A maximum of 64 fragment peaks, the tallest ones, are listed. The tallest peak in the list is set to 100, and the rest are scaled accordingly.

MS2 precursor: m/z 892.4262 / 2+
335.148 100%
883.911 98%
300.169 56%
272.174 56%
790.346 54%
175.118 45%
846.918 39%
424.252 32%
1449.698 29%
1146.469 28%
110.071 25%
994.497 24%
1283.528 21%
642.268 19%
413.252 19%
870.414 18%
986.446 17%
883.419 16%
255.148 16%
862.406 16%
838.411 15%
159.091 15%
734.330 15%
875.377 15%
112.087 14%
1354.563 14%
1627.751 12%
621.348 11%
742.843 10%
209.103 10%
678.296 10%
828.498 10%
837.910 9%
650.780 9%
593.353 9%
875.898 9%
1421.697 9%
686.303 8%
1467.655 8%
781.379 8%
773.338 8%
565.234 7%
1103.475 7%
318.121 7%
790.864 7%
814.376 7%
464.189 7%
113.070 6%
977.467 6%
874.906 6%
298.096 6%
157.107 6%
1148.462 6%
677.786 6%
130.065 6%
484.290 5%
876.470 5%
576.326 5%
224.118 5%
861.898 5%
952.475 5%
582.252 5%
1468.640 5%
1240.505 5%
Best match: WLLAHC(cam)GRPQTEC(cam)R, probability 99%
Modifications: carbamidomethylation on C6 and carbamidomethylation on C13; Molecular formula: C75H118N26O21S2; Theoretical neutral mass: 1782.8406 Da; Error: -1.6 ppm; Bonds covered: 10 of 13; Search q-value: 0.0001; Protein: DNA-dependent protein kinase catalytic subunit (PRKDC, P78527); Stretches of unproven order: W1-L2, G7-R8, P9-Q10
Peak assignments: 175.118 -> y1, 335.148 -> y2, 464.189 -> y3, 565.234 -> y4, 790.346 -> y6, 582.252 -> y9 2+, 650.780 -> y10 2+, 686.303 -> y11 2+, 742.843 -> y12 2+, 300.169 -> b2, 413.252 -> b3, 484.290 -> b4, 621.348 -> b5, 781.379 -> b6, 994.497 -> b8, 1449.698 -> b12, 157.107 -> y1-H2O, 318.121 -> y2-NH3, 986.446 -> y8-NH3, 1146.469 -> y9-NH3, 1283.528 -> y10-NH3, 642.268 -> y10-NH3 2+, 1354.563 -> y11-NH3, 677.786 -> y11-NH3 2+, 1467.655 -> y12-NH3, 734.330 -> y12-NH3 2+, 790.864 -> y13-NH3 2+, 977.467 -> b8-NH3, 272.174 -> a2, 593.353 -> a5, 1421.697 -> a12, 883.419 -> prec-H2O 2+, 883.911 -> prec-NH3 2+, 209.103 -> int. AH, 298.096 -> int. HC(cam), 110.071 -> imm(H), 112.087 -> imm(R-NH3), 159.091 -> imm(W)

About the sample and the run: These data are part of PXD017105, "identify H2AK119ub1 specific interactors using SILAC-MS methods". The sample is from Homo sapiens. Recorded for this sample: strain: HEK293T; material: nuclear extract pull-down; extract: mononucleosome pull-down, in-gel digest; bait: H2AK119ub1 mononucleosome and unmodified H2A mononucleosome mixed. The enzyme used for digestion was trypsin. Recorded with HCD fragmentation (instrument: Q Exactive).